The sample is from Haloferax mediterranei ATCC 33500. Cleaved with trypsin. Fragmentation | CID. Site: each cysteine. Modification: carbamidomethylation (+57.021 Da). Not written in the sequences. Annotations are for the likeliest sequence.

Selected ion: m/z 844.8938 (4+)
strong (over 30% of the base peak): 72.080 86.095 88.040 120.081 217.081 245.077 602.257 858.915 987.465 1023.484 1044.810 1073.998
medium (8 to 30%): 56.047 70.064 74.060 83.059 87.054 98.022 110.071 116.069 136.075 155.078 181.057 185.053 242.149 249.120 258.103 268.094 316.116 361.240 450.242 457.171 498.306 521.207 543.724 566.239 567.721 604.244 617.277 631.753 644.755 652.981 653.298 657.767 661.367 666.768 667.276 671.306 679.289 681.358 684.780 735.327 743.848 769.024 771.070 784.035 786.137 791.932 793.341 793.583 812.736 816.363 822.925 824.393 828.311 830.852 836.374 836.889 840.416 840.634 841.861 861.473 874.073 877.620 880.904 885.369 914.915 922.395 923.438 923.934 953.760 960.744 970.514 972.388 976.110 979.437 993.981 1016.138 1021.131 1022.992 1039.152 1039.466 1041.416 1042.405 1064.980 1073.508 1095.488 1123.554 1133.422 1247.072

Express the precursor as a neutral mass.
M = (m/z − 1.00728) × 4 = 3375.546 Da.

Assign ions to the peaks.
74.060,y1^2
361.240,y3
498.306,y4
661.367,y5
861.473,y7
858.915,y13^2
923.438,y14^2
987.465,y15^2
1022.992,y16^2
1073.508,y17^2
1021.131,y25^3
1044.810,y26^3
245.077,b2
316.116,b3
885.369,b8
972.388,b9
666.768,b12^2
830.852,b15^2
116.069,y2-17^2
914.915,y14-17^2
1064.980,y17-17^2
657.767,b12-18^2
88.040,a1
217.081,a2
840.634,parent-17^4
72.080,V immonium
86.095,L/I immonium
110.071,H immonium
120.081,F immonium
136.075,Y immonium
923.934,y14^2 isotope

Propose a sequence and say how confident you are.
DEAGFDHLSCVTAQEYEDRYESIYHLTK, 90%

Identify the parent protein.
NADH dehydrogenase, subunit CD (Ubiquinone) (nuoCD, I3R386), residues 60 to 87.

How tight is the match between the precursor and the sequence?
The calculated m/z comes out at 844.8820, for an error of +13.9 ppm.

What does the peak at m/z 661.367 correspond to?
m/z 661.367 is identified as y5, representing the last 5 residues (YHLTK), charge 1+.